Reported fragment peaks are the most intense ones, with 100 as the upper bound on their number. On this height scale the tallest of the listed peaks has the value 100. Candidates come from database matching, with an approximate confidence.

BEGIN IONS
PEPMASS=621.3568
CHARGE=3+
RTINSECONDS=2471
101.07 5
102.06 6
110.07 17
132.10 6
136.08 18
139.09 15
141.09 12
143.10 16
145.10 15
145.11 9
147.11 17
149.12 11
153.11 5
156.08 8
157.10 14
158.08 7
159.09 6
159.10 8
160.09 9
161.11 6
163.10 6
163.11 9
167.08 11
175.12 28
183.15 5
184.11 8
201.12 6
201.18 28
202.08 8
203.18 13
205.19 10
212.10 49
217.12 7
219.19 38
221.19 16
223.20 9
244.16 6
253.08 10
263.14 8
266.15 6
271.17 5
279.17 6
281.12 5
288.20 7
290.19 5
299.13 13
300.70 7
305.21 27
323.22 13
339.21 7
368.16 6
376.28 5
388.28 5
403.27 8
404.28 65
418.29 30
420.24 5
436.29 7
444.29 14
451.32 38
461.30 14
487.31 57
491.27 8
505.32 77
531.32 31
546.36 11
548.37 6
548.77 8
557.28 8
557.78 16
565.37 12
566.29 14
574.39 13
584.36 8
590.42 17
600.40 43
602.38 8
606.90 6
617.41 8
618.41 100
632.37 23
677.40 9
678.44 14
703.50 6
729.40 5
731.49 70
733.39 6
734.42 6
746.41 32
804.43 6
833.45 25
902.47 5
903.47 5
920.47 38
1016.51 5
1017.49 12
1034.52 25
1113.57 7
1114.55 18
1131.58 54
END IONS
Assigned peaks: 175.12: y1; 288.20: y2; 444.29: y4; 531.32: y5; 632.37: y6; 746.41: y7; 833.45: y8; 920.47: y9; 1034.52: y10; 1131.58: y11; 566.29: y11^2+; 404.28: b1; 505.32: b2; 618.41: b3; 731.49: b4; 271.17: y2-17; 729.40: y7-17; 902.47: y9-18; 903.47: y9-17; 1016.51: y10-18; 1017.49: y10-17; 1113.57: y11-18; 1114.55: y11-17; 557.28: y11-18^2+; 557.78: y11-17^2+; 487.31: b2-18; 600.40: b3-18; 376.28: a1; 590.42: a3; 703.50: a4; 157.10: int. GV; 184.11: int. PN-28; 202.08: int. NS; 212.10: int. PN; 281.12: int. PNS-18; 299.13: int. PNS
ID: [+304.2054]-VTILPNSSNTSGVLR, probability 99%
Modifications: an iTRAQ 8-plex tag on the N-terminus
Elemental formula: C73[13C]7H140N23[15N]O26
Monoisotopic mass: 1861.0576 Da
Precursor mass error: -4.8 ppm
Intensity explained: 57%
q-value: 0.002
Source protein: Xanthine dehydrogenase (C7M84_013571, A0A3R7NW33)
Position in protein: 1186-1200
Observed mass: 1861.049 Da
Order taken from the database: G12-V13

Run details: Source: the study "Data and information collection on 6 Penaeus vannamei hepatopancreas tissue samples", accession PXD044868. The specimen is from Penaeus vannamei. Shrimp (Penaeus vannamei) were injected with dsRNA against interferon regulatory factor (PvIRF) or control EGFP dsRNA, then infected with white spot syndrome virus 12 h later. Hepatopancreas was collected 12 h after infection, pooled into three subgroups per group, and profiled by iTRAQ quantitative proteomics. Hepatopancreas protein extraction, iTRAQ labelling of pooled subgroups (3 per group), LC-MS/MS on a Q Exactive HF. Proteolysis: trypsin. Measured on Q Exactive HF.